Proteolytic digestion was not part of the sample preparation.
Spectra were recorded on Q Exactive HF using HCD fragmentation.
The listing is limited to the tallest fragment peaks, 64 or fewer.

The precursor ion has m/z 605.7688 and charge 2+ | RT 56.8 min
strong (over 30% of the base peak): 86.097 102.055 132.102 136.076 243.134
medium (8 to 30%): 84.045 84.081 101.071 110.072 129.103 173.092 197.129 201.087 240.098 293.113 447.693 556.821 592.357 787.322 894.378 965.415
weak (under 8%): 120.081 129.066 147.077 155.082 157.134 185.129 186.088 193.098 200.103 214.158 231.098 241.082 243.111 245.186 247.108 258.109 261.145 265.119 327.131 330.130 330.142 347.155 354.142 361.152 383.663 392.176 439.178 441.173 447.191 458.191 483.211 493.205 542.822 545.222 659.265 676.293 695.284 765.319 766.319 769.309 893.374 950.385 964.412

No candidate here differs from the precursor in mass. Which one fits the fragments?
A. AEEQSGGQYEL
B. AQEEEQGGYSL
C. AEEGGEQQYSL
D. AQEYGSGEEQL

Option A.

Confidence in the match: 99%
Identified fragments: E-H2O immonium = 84.05 | L/I immonium = 86.10 | Q immonium = 101.07 | E immonium = 102.06 | y1 = 132.10 | Y immonium = 136.08 | a2 = 173.09 | int. GQ = 186.09 | b2 = 201.09 | int. EQ-H2O = 240.10 | int. GGQ = 243.11 | y2-H2O = 243.13 | int. EQ = 258.11 | y2 = 261.15 | int. YE-CO = 265.12 | int. YE = 293.11 | b3 = 330.13 | int. QSGG = 330.14 | b4 = 458.19 | b5 = 545.22 | b7 = 659.27 | b8-H2O = 769.31 | b8 = 787.32 | b9 = 950.39